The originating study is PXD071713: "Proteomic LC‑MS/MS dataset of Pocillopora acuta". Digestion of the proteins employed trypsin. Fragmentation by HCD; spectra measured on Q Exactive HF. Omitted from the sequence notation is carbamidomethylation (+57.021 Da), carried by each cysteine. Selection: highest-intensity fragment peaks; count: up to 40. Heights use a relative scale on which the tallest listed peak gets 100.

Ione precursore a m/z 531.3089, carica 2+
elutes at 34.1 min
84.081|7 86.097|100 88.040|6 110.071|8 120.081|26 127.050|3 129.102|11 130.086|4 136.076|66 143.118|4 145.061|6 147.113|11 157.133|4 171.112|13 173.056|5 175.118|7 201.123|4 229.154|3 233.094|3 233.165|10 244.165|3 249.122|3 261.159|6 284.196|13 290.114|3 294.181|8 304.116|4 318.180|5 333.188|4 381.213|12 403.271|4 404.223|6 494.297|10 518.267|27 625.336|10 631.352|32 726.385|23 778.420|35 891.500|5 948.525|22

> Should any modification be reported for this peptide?
Modifications to report: none.

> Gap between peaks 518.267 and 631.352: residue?
A gap of 113.085 fits leucine or isoleucine (L/I), residue mass 113.084.

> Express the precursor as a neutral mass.
1060.603 Da; that is (m/z − 1.00728) times 2.

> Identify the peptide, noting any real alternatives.
IGLFINAASR
Estimated probability: 0.99

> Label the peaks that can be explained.
- 175.118: y1
- 333.188: y3
- 404.223: y4
- 518.267: y5
- 631.352: y6
- 778.420: y7
- 891.500: y8
- 948.525: y9
- 171.112: b2
- 284.196: b3
- 143.118: a2
- 233.165: internal-LF-CO
- 261.159: internal-LF
- 318.180: internal-GLF
- 86.097: L/I immonium
- 120.081: F immonium
Probable co-eluting peptide: DGYTMLSFK/2 at m/z 531.25, with y1 147.113, b2 173.056, y2 294.181, y3 381.213, y4 494.297, y5 625.336, y6 726.385